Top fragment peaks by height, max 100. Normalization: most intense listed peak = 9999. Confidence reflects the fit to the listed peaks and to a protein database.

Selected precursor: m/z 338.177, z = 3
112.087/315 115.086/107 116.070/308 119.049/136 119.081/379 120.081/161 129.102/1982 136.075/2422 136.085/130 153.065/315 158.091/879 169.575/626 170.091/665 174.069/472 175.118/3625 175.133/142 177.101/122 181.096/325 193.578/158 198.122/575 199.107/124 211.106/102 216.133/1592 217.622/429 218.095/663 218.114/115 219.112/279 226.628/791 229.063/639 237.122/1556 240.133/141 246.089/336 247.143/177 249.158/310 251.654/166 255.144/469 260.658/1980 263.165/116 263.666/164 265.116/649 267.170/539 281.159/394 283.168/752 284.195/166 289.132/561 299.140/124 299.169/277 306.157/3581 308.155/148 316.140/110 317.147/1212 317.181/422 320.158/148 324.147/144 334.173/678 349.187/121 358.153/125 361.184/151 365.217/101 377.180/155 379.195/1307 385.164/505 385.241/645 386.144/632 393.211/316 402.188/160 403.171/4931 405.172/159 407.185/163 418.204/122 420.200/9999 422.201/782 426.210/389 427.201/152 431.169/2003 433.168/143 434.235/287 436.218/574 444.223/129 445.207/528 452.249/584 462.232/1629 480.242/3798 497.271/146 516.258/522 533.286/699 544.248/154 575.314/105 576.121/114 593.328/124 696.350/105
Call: SKTYINMR 0.99
PTMs: none | Elemental formula: C43H73N13O13S | Monoisotopic mass: 1011.5172 Da | Source protein: Calpain-3 (CAPN3, P20807) | Position in protein: 534-541 | Neutral mass: 1011.509 Da | Order taken from the database: S1-K2
Peaks accounted for:
112.087,Imm-R-NH3
136.075,Imm-Y
158.091,y1-NH3
175.118,y1
198.122,b2-H2O
199.107,b2-NH3
216.133,b2
218.095,int. NM-CO
237.122,int. TY-CO
246.089,int. NM
265.116,int. TY
289.132,y2-NH3
299.169,b3-H2O
306.157,y2
317.181,b3
393.211,int. KTY
402.188,y3-H2O
403.171,y3-NH3
420.200,y3
452.249,a4
462.232,b4-H2O
480.242,b4
516.258,y4-NH3
533.286,y4
575.314,b5-H2O
593.328,b5
696.350,y5

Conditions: The biological material was derived from Homo sapiens. Enzyme: trypsin. Note that fragmentation was by HCD.